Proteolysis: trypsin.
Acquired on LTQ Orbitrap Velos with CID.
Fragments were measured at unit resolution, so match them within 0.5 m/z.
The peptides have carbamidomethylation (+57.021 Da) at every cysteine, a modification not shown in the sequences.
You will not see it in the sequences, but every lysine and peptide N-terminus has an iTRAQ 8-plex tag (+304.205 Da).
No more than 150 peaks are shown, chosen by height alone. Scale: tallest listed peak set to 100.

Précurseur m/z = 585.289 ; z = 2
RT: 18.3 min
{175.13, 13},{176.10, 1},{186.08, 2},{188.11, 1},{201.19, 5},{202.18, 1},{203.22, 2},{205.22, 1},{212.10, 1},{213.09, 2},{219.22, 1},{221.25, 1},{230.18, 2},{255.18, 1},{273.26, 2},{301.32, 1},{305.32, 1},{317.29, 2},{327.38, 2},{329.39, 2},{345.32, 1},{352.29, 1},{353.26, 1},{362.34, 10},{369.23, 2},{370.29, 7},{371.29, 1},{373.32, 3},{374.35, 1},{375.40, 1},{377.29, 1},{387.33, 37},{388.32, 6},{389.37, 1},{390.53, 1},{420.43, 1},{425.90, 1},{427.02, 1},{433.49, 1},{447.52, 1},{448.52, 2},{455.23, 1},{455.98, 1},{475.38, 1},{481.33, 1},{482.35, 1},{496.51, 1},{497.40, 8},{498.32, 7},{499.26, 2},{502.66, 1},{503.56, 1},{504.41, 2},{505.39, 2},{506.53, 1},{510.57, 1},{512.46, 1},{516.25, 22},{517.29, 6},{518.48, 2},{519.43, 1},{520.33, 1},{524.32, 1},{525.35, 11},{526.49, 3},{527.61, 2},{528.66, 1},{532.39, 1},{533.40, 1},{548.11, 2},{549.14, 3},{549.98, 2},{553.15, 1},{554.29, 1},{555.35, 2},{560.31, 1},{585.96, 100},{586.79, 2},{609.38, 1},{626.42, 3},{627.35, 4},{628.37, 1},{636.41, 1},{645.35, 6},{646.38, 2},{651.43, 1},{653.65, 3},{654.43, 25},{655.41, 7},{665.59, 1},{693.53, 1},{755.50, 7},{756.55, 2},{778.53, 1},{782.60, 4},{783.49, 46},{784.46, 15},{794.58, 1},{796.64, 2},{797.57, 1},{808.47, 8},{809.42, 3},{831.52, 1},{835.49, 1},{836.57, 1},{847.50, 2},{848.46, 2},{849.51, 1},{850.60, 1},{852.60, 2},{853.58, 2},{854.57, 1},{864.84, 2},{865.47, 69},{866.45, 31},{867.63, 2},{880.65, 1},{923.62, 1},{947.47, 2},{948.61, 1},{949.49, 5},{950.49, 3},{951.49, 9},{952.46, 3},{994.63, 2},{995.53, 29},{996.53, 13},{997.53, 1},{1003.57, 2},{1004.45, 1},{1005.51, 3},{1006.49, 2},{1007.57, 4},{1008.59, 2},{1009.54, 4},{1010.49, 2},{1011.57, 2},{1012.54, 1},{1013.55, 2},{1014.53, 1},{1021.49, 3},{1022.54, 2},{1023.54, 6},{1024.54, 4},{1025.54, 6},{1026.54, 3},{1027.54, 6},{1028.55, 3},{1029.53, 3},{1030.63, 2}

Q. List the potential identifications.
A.
1. GYEEPDR (prob. 95%)

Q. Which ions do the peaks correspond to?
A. y1 175.13 | b1 362.34 | y3-H2O 369.23 | y3-NH3 370.29 | y3-NH3 iso1 371.29 | y3 387.33 | y3 iso1 388.32 | a2 497.40 | y4 516.25 | y4 iso1 517.29 | b2 525.35 | b2 iso1 526.49 | a3 626.42 | y5-H2O 627.35 | y5-H2O iso1 628.37 | y5 645.35 | y5 iso1 646.38 | b3 654.43 | b3 iso1 655.41 | a4 755.50 | b4 783.49 | b4 iso1 784.46 | y6 808.47 | y6 iso1 809.42 | b6 995.53 | b6 iso1 996.53

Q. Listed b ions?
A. b1, b2, b3, b4 and b6.

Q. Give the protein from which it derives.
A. Transferrin receptor protein 1 (Tfrc, Q99376, Rattus norvegicus), residues 396 to 402.